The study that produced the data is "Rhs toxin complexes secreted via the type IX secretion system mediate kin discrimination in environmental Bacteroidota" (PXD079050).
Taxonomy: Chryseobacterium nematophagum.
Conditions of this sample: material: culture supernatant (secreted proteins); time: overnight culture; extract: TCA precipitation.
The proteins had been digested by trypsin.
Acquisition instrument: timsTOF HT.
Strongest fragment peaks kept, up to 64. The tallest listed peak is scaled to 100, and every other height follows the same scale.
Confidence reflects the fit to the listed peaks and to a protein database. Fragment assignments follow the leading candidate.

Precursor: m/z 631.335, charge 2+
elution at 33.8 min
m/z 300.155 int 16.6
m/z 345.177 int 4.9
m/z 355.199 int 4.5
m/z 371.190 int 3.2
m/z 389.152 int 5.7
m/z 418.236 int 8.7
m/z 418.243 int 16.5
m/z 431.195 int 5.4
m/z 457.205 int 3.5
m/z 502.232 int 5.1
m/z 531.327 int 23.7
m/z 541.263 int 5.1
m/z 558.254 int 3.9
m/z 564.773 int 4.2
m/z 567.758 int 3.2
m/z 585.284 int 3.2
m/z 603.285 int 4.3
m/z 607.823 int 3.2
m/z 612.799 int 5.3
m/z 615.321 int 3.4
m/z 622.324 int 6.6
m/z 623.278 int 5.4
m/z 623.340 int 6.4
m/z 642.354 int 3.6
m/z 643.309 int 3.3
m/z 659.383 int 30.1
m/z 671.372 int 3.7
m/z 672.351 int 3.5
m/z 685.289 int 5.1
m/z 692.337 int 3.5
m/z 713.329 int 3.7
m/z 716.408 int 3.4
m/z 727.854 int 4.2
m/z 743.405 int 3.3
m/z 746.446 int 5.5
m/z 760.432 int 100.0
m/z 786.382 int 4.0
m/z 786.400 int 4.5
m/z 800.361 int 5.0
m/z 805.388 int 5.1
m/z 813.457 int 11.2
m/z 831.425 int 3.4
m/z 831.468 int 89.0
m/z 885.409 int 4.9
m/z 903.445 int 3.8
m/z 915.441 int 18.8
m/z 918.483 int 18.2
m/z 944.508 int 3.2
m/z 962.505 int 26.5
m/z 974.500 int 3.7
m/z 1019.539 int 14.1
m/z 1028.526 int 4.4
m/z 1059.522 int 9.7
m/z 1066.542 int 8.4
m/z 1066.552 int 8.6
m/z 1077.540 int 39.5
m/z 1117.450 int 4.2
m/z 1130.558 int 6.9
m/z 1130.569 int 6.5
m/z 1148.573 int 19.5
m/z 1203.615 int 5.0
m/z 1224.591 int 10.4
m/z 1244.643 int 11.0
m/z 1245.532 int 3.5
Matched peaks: 418.243 is y4 | 531.327 is y5 | 659.383 is y6 | 760.432 is y7 | 831.468 is y8 | 962.505 is y9 | 1077.540 is y10 | 1148.573 is y11 | 300.155 is b3 | 431.195 is b4 | 502.232 is b5 | 603.285 is b6 | 642.354 is y6-NH3 | 743.405 is y7-NH3 | 813.457 is y8-H2O | 944.508 is y9-H2O | 1059.522 is y10-H2O | 1130.558 is y11-H2O | 713.329 is b7-H2O | 622.324 is precursor-H2O 2+ | 389.152 is int ADMA
Sequences that fit:
#1 LADMATQITAAR, secure, 99%
Formula: C52H92N16O18S | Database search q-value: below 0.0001 | Precursor neutral mass: 1260.655 Da | Order taken from the database: T9-R12
Probable second peptide in the scan: GHFLDDSLVEK/2 at m/z 630.32, with 685.289 is b6 | 805.388 is y7 | 885.409 is b8 | 918.483 is y8